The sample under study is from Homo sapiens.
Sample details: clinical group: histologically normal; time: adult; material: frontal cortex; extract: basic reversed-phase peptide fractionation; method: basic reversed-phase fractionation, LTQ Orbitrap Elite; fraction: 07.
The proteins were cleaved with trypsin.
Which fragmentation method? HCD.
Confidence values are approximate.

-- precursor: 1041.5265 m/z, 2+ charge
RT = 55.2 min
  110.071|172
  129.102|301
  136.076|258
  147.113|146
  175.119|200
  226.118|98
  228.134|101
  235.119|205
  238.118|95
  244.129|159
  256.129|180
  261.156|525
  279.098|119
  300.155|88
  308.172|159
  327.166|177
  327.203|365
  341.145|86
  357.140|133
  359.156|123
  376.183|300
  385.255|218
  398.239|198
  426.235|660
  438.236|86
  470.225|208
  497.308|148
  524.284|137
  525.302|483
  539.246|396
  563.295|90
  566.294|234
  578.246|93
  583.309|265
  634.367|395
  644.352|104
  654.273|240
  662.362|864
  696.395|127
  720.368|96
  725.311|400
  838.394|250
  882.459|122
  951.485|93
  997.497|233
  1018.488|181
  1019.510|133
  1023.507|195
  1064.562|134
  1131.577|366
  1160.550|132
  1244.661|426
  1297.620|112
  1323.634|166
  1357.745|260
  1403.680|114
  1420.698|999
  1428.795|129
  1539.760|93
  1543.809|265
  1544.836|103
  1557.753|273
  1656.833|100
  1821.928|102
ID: PTGVAVHPSGDIIIADYDNK (confidence 98%)
Chemical formula: C92H144N24O31 | Precursor error: -2.2 ppm | Intensity explained: 82% | Bonds covered: 14 of 19 | Protein: Tripartite motif-containing protein 2 (TRIM2, Q9C040) | Species: Homo sapiens | Measured neutral mass: 2081.038 Da
Interpreted peaks: imm(H) at 110.071, y1-H2O at 129.102, imm(Y) at 136.076, y1 at 147.113, a3 at 228.134, internal HP at 235.119, b3-H2O at 238.118, y2-NH3 at 244.129, b3 at 256.129, y2 at 261.156, internal DY at 279.098, internal IAD at 300.155, internal AVH at 308.172, internal GVAV at 327.203, internal PSGD at 357.140, y3-NH3 at 359.156, y3 at 376.183, a5 at 398.239, b5 at 426.235, internal PSGDI at 470.225, a6 at 497.308, b6 at 525.302, y4 at 539.246, b12^2 at 566.294, internal PSGDII at 583.309, a7 at 634.367, b7-H2O at 644.352, y5 at 654.273, b7 at 662.362, y6 at 725.311, y7 at 838.394, y8 at 951.485, b11 at 1018.488, y9 at 1064.562, b12 at 1131.577, b13 at 1244.661, y12 at 1323.634, b14 at 1357.745, y13-NH3 at 1403.680, y13 at 1420.698, b15 at 1428.795, b16 at 1543.809, y14 at 1557.753, y15 at 1656.833